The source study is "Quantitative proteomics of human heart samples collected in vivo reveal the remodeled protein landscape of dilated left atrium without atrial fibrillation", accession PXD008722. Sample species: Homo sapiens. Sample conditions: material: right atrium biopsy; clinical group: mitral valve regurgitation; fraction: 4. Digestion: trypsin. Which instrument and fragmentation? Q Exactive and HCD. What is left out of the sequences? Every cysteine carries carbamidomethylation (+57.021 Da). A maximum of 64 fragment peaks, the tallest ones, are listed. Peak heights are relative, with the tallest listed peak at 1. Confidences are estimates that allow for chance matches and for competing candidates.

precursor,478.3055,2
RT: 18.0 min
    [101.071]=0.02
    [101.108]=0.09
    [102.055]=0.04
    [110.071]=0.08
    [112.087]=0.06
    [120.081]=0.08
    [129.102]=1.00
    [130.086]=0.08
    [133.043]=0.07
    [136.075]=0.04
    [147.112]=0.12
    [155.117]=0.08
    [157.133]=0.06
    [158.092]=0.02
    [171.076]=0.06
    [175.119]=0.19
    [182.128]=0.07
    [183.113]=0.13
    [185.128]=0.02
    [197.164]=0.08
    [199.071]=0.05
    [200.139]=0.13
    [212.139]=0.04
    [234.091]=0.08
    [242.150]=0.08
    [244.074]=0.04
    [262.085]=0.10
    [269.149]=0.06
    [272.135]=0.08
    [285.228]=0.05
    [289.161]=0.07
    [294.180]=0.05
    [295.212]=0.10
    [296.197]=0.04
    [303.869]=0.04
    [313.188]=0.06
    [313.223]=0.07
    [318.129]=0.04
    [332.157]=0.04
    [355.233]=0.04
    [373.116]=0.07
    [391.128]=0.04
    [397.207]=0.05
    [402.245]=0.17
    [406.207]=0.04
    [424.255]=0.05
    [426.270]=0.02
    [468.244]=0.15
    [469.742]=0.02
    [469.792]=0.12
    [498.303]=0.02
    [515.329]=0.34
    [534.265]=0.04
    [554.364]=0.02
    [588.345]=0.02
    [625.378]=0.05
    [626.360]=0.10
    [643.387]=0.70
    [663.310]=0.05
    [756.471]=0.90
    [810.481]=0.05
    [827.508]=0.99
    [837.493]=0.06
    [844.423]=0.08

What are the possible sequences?
KAIQIINR
Estimated confidence: confident

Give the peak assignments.
* 101.071 = immonium Q
* 101.108 = a1
* 112.087 = immonium R-NH3
* 157.133 = AI-CO internal
* 158.092 = y1-NH3
* 175.119 = y1
* 182.128 = b2-H2O
* 183.113 = b2-NH3
* 185.128 = AI internal
* 200.139 = b2
* 212.139 = b4-H2O(2+)
* 242.150 = IQ internal
* 272.135 = y2-NH3
* 285.228 = a3
* 289.161 = y2
* 295.212 = b3-H2O
* 296.197 = b3-NH3
* 313.188 = AIQ internal
* 313.223 = b3
* 355.233 = IQI internal
* 402.245 = y3
* 424.255 = b4-NH3
* 426.270 = AIQI internal
* 469.792 = precursor-NH3(2+)
* 498.303 = y4-NH3
* 515.329 = y4
* 554.364 = b5
* 626.360 = y5-NH3
* 643.387 = y5
* 756.471 = y6
* 810.481 = y7-NH3
* 827.508 = y7

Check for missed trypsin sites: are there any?
The count is 1, after K1.

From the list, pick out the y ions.
y1, y2, y3, y4, y5, y6 and y7.